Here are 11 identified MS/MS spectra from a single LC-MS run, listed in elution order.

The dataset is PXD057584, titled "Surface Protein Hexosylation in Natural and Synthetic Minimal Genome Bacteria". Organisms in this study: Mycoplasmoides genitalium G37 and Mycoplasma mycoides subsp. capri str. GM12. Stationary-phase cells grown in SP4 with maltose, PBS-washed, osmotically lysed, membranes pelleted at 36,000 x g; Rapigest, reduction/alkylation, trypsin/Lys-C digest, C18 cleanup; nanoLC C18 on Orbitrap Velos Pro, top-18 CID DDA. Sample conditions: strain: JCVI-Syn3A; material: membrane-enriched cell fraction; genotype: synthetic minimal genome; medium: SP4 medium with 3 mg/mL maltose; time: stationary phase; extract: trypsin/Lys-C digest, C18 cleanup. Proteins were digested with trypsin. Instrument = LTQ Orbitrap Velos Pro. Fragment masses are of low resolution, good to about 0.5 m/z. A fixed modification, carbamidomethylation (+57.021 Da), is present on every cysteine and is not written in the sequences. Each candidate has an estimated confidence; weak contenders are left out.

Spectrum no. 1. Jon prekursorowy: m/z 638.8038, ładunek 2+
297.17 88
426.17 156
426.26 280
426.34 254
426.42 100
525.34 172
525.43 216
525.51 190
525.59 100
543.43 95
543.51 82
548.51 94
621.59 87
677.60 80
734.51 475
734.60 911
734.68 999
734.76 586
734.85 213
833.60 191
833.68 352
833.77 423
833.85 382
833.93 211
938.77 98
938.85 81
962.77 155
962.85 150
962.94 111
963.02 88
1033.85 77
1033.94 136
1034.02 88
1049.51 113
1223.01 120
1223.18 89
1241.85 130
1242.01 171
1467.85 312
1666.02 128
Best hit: ENAEVGENLSSK
Confidence: 0.90
Matched intensity: 29% | Backbone bonds with an ion: 6 of 11 | Measured neutral mass: 1275.593 Da
Annotation:
  734.68 y7
  833.77 y8
  426.34 b4-H2O
  525.43 b5-H2O
  962.77 y9
  1033.94 y10
  938.77 b9-H2O
  543.43 b5
  548.51 y5
  677.60 y6

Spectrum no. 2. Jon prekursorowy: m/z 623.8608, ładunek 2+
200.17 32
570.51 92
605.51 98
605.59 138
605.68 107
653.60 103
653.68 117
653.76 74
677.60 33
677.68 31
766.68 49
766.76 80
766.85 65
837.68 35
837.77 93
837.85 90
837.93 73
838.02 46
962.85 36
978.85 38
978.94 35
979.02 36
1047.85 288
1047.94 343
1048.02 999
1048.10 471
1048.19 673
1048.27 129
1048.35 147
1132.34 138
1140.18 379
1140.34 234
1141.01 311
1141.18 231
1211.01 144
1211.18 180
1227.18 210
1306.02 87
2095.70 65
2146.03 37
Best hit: AKPIAIGGGTYAK
Confidence: 0.90
Matched intensity: 20% | Backbone bonds with an ion: 4 of 12 | Measured neutral mass: 1245.707 Da
Annotation:
  1048.02 y11
  653.68 y7
  837.77 y9
  766.76 y8

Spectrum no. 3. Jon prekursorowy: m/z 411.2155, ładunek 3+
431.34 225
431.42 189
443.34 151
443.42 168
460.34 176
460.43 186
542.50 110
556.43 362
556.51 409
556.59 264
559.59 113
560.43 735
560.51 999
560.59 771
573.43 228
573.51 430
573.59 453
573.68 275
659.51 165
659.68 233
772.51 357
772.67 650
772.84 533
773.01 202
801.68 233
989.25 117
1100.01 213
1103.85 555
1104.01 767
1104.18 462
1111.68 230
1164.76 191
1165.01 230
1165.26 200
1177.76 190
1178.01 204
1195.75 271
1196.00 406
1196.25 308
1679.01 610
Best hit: KDTDLVEFHK
Confidence: 0.99
Matched intensity: 30% | Backbone bonds with an ion: 5 of 9 | Measured neutral mass: 1230.625 Da
Annotation:
  560.51 y4
  1104.01 y9
  772.67 y6
  573.59 b5
  659.68 y5
  801.68 b7
  431.34 y3
  460.43 b4
  443.42 b4-NH3
  542.50 y4-H2O

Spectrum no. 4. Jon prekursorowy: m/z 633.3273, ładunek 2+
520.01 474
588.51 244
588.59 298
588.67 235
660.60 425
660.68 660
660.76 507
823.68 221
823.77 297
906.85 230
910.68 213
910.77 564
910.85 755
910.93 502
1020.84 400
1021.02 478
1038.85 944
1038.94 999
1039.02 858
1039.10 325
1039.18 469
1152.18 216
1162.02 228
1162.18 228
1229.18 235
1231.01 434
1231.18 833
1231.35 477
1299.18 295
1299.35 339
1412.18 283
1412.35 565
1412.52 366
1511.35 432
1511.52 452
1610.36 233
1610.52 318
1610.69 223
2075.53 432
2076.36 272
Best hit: NIQSYAQNSIK
Confidence: 0.90
Matched intensity: 21% | Backbone bonds with an ion: 4 of 10 | Measured neutral mass: 1264.640 Da
Annotation:
  1038.94 y9
  910.85 y8
  660.68 y6
  520.01 y9++
  588.59 b5-H2O
  823.77 y7

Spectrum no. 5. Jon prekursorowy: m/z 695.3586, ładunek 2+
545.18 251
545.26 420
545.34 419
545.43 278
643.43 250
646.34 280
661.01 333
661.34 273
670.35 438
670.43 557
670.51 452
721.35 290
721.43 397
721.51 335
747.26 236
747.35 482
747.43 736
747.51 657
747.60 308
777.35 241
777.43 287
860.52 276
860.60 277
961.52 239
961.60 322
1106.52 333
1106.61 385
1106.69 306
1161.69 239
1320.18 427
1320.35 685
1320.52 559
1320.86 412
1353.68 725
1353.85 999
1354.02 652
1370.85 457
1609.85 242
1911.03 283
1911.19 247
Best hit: VESLTITTPDGEK
Confidence: 0.90
Matched intensity: 16% | Backbone bonds with an ion: 6 of 12 | Measured neutral mass: 1388.703 Da
Annotation:
  747.43 y7
  545.26 y5
  961.60 y9
  646.34 y6
  860.60 y8
  643.43 b6
  1161.69 y11

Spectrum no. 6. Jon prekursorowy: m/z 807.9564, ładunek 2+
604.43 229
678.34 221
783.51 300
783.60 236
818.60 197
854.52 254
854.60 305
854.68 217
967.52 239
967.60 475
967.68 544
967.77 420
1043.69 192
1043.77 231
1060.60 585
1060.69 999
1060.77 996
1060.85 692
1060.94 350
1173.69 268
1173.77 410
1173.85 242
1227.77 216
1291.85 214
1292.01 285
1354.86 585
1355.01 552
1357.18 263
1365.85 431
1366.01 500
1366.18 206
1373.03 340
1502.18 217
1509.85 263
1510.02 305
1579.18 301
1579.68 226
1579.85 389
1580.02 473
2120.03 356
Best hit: LEQAINQTITDLKK
Confidence: 0.99
Matched intensity: 19% | Backbone bonds with an ion: 7 of 13 | Measured neutral mass: 1613.898 Da
Annotation:
  1060.69 y9
  1173.77 y10
  1373.03 y12
  1043.77 y9-NH3
  604.43 y5
  1502.18 y13
  1227.77 b11
  818.60 y7

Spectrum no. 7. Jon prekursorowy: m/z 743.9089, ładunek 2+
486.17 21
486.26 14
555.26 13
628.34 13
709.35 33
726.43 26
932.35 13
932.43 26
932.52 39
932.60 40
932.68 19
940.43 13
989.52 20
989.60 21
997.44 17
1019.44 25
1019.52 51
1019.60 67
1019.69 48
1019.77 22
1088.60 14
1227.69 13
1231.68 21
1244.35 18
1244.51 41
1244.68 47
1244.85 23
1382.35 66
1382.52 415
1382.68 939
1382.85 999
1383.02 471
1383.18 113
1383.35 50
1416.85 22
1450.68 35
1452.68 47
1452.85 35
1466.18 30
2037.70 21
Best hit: LEQAINQTITDLK
Confidence: 0.90
Matched intensity: 3% | Backbone bonds with an ion: 2 of 12 | Measured neutral mass: 1485.803 Da
Annotation:
  1244.68 y11
  932.60 y8
  555.26 b5

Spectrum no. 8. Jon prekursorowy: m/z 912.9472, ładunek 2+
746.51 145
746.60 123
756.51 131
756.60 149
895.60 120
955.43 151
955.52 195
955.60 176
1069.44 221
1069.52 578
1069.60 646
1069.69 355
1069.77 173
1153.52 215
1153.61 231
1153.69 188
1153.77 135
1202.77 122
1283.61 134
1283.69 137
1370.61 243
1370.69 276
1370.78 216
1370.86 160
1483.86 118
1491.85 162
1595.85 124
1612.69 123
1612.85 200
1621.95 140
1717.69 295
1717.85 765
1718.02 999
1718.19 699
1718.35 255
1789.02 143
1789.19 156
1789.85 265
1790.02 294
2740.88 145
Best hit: VIEISDVNGSDYSLEGK
Confidence: 0.90
Matched intensity: 20% | Backbone bonds with an ion: 7 of 16 | Measured neutral mass: 1823.880 Da
Annotation:
  1069.60 y10
  1370.69 y13
  1612.85 y15
  955.52 y9
  756.60 b7
  1621.95 b15
  1283.69 y12
  1595.85 y15-NH3
  1483.86 y14

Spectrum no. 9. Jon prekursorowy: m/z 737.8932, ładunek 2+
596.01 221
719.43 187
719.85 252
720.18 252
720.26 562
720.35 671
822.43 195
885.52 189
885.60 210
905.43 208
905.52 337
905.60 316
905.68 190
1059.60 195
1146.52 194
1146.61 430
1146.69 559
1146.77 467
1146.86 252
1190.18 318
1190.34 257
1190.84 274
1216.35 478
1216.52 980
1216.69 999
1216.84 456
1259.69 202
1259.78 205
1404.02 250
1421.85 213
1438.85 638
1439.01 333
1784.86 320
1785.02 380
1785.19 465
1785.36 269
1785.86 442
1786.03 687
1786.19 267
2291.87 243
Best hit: NTLSSSYSYVLIK
Confidence: 0.90
Matched intensity: 9% | Backbone bonds with an ion: 4 of 12 | Measured neutral mass: 1473.772 Da
Annotation:
  1146.69 y10
  885.60 y7
  1259.78 y11
  822.43 b8-H2O
  1059.60 y9

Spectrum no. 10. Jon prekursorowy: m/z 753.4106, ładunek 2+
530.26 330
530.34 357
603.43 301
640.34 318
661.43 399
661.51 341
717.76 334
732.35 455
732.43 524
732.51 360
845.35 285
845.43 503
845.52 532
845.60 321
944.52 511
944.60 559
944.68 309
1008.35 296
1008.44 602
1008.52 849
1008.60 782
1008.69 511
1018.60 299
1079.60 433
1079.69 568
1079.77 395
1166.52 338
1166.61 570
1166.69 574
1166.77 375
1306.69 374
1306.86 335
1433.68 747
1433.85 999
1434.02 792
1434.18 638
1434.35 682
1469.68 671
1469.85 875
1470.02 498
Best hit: ILISAYIEDINNK
Confidence: 0.99
Matched intensity: 22% | Backbone bonds with an ion: 8 of 12 | Measured neutral mass: 1504.807 Da
Annotation:
  1008.52 y8
  1166.69 y10
  1079.69 y9
  845.52 y7
  732.43 y6
  661.43 b6
  640.34 y11++
  603.43 y5
  1018.60 b9

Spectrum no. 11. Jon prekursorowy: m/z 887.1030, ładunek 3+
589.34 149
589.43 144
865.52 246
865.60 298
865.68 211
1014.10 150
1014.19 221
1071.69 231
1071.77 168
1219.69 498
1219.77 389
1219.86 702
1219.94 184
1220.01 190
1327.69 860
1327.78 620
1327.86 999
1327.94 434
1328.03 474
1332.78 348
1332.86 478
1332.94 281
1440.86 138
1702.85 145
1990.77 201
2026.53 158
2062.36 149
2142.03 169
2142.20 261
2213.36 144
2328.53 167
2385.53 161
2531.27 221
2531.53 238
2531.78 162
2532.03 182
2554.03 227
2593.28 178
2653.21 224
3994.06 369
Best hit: FPESTMLGVSAVIPDYSYLAENQK
Confidence: 0.90
Matched intensity: 29% | Backbone bonds with an ion: 6 of 23 | Measured neutral mass: 2658.287 Da
Annotation:
  1327.86 y11
  1219.86 b12
  1332.86 b13
  865.60 y7
  2142.20 b20
  1071.69 b20++
  2385.53 b22
  589.34 y5
  1440.86 y12